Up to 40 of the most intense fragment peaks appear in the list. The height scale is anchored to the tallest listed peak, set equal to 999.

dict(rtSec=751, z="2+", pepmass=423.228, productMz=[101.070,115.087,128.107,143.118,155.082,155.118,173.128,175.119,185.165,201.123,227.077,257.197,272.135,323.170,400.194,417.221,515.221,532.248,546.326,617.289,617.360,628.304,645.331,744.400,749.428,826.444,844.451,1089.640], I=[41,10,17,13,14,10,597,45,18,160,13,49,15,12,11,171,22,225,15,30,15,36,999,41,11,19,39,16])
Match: TVIDQNR, probability 99%
Molecular formula: C34H60N12O13
Precursor neutral mass: 844.441 Da
Termini: one end was not made by the enzyme
Ions assigned:
Imm-Q	101.070
a2	173.128
y1	175.119
b2	201.123
y2-NH3	272.135
y5^2+	323.170
y3-NH3	400.194
y3	417.221
y4-NH3	515.221
y4	532.248
y5-NH3	628.304
y5	645.331
y6	744.400

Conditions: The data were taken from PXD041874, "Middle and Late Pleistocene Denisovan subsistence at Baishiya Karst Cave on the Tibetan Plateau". Proteins were cut into peptides with trypsin. The peptides were measured on Orbitrap Exploris 480.